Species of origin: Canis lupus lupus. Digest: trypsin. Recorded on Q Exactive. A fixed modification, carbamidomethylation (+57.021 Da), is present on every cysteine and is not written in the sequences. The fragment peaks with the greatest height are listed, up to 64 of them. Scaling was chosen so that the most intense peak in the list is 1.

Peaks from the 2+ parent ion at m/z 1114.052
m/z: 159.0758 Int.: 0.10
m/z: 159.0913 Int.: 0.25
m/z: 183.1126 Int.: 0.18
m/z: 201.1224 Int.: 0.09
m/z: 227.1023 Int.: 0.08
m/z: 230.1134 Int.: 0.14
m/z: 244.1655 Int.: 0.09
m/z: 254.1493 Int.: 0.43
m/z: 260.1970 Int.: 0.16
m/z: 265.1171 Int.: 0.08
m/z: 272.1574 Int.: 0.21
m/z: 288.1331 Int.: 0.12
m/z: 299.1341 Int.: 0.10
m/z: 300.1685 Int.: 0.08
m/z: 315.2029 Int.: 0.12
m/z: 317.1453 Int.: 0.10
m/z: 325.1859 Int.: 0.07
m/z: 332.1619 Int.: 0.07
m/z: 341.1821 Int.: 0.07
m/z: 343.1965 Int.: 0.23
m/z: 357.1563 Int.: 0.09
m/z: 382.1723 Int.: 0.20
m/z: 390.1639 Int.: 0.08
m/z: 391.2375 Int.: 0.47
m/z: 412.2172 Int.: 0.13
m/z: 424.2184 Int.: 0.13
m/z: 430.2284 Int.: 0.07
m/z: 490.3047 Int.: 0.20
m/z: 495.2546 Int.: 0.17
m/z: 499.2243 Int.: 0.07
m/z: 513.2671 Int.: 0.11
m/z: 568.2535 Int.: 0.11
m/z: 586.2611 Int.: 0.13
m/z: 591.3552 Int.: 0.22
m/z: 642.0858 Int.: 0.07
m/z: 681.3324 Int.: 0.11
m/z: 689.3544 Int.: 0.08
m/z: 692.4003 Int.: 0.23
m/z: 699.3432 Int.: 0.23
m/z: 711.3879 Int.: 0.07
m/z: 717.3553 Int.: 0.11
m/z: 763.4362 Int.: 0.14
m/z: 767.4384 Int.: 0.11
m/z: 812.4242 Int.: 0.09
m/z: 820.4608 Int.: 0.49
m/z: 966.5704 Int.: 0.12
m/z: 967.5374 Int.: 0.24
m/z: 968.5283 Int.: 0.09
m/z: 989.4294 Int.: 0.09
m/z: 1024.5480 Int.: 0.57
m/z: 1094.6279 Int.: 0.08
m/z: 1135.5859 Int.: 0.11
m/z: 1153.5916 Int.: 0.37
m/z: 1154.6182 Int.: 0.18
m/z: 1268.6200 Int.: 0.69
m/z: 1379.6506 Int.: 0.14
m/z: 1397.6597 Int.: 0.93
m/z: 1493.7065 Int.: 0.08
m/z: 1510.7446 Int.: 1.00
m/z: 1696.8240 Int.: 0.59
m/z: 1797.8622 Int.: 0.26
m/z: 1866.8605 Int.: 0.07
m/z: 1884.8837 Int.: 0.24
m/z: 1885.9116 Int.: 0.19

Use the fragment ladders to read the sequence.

The precursor at m/z 1114.052, charge 2+, has a neutral mass of 2226.089 Da.

y ions read from the C-terminal end; the starting point is water plus a proton (19.018):
y2 260.1970: +241.1792 = perhaps K + L/I (order unknown)
y3 391.2375: +131.0405 = M
y4 490.3047: +99.0672 = V
y5 591.3552: +101.0505 = T
y6 692.4003: +101.0451 = T
y7 763.4362: +71.0359 = A
y8 820.4608: +57.0246 = G
y9 967.5374: +147.0766 = F
y10 1024.5480: +57.0106 = G
y11 1153.5916: +129.0436 = E
y12 1268.6200: +115.0284 = D
y13 1397.6597: +129.0397 = E
y14 1510.7446: +113.0849 = L/I
y15 1696.8240: +186.0794 = W
y16 1797.8622: +101.0382 = T
y17 1884.8837: +87.0215 = S
Subtract the last y ion from the whole peptide (MH+): 342.21 = residues not identified by this step

b-ion series, N-terminus onward, starting at 1.007 (a proton):
b2 201.1224: +200.1151 = perhaps L/I + S, or T + V (order unknown)
b3 272.1574: +71.0350 = A
b4 343.1965: +71.0391 = A
b5 430.2284: +87.0319 = S
b7 717.3553: +287.1269 = perhaps M + R, or T + W (order unknown)

These steps get as far as [200.1151]AASTWLEDEGFGATTVM[241.1792], leaving the gaps open. I and L are not distinguished.

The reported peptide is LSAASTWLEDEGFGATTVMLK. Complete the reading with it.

LS weighs 200.116, for the gap of 200.1151.
LK weighs 241.179, for the gap of 241.1792.
Peptide mass: 2226.088 Da (calculated).

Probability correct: 0.99
Ions assigned:
m/z 159.0758: int(SA)
m/z 159.0913: Imm-W
m/z 183.1126: b2-H2O+
m/z 201.1224: b2+
m/z 230.1134: int(SAA)
m/z 244.1655: a3+
m/z 254.1493: b3-H2O+
m/z 260.1970: y2+
m/z 272.1574: b3+
m/z 288.1331: int(TW)
m/z 300.1685: int(WL)
m/z 315.2029: a4+
m/z 317.1453: int(SAAS)
m/z 325.1859: b4-H2O+
m/z 332.1619: int(TVM)
m/z 343.1965: b4+
m/z 391.2375: y3+
m/z 412.2172: b5-H2O+
m/z 430.2284: b5+
m/z 490.3047: y4+
m/z 513.2671: b6-H2O+
m/z 591.3552: y5+
m/z 692.4003: y6+
m/z 717.3553: b7+
m/z 763.4362: y7+
m/z 812.4242: b8-H2O+
m/z 820.4608: y8+
m/z 967.5374: y9+
m/z 1024.5480: y10+
m/z 1135.5859: y11-H2O+
m/z 1153.5916: y11+
m/z 1268.6200: y12+
m/z 1379.6506: y13-H2O+
m/z 1397.6597: y13+
m/z 1493.7065: y14-NH3+
m/z 1510.7446: y14+
m/z 1696.8240: y15+
m/z 1797.8622: y16+
m/z 1884.8837: y17+